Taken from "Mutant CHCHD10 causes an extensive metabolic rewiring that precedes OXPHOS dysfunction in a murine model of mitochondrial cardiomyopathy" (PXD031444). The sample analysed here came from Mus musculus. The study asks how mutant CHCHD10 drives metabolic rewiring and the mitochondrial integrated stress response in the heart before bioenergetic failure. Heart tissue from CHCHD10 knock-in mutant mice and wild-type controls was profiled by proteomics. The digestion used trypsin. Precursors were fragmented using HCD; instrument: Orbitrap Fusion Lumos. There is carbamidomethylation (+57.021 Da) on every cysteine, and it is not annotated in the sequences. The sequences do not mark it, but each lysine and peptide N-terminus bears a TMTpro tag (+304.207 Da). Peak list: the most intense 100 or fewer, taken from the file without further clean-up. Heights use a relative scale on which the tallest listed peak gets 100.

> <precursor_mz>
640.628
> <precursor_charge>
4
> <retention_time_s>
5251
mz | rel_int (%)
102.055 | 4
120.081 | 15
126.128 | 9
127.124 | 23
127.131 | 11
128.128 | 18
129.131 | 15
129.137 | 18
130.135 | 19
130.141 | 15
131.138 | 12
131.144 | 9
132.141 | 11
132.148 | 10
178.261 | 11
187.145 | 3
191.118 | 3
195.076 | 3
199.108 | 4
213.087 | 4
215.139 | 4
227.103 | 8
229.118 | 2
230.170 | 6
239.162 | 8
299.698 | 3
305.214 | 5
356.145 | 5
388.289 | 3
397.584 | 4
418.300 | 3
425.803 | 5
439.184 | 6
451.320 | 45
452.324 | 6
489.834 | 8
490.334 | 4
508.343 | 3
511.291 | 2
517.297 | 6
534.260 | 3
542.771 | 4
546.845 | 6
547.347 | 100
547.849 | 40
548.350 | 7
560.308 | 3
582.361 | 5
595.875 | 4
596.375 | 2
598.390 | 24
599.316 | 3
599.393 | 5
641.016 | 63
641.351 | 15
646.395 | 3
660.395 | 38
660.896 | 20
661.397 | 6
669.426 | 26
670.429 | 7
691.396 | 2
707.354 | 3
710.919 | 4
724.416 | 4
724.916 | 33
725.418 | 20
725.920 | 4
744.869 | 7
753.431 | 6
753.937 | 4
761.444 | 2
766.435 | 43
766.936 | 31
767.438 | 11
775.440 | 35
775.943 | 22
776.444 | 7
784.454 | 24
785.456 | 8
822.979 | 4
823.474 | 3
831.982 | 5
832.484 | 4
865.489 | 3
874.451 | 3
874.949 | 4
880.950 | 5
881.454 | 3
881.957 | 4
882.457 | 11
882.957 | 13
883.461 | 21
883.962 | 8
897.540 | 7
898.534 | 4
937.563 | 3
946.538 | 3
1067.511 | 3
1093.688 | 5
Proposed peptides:
1. LKGADPEETILN[Deamidated]AFK (99%)
PTMs: deamidation on N12; Chemical formula: C98[13C]21H194N20[15N]6O34; Explained intensity: 75%; Bond coverage: 13 of 14; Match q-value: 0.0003; From protein: Myosin regulatory light chain 2, ventricular/cardiac muscle isoform (Myl2, P51667); Measured neutral mass: 2558.483 Da; Order not shown by the fragments: G3-A4
What each peak is: 102.055 is Imm-E; 120.081 is Imm-F; 126.128 is tag reporter; 127.124 is tag reporter; 127.131 is tag reporter; 128.128 is tag reporter; 129.131 is tag reporter; 129.137 is tag reporter; 130.135 is tag reporter; 130.141 is tag reporter; 131.138 is tag reporter; 131.144 is tag reporter; 132.141 is tag reporter; 132.148 is tag reporter; 187.145 is TI-CO internal; 199.108 is PE-CO internal; 213.087 is DP internal; 215.139 is TI internal; 227.103 is PE internal; 229.118 is LN[Deamidated] internal; 299.698 is y2++; 305.214 is tag ion; 356.145 is PEE internal; 418.300 is b1; 425.803 is b2++; 451.320 is y1; 452.324 is y1 13C; 489.834 is b4++; 490.334 is KG internal; 547.347 is b5++; 547.849 is b5++ 13C; 548.350 is b5++ 13C2; 595.875 is b6++; 596.375 is b6++ 13C; 598.390 is y2; 599.393 is y2 13C; 660.395 is b7++; 660.896 is b7++ 13C; 661.397 is b7++ 13C2; 669.426 is y3; 670.429 is y3 13C; 724.916 is b8++; 725.418 is b8++ 13C; 725.920 is b8++ 13C2; 766.435 is b9-H2O++; 766.936 is b9-H2O++ 13C; 767.438 is b9-H2O++ 13C2; 775.440 is b9++; 775.943 is b9++ 13C; 776.444 is b9++ 13C2; 784.454 is y4; 785.456 is y4 13C; 822.979 is b10-H2O++; 823.474 is b10-H2O++ 13C; 831.982 is b10++; 832.484 is b10++ 13C; 897.540 is y5; 1093.688 is b5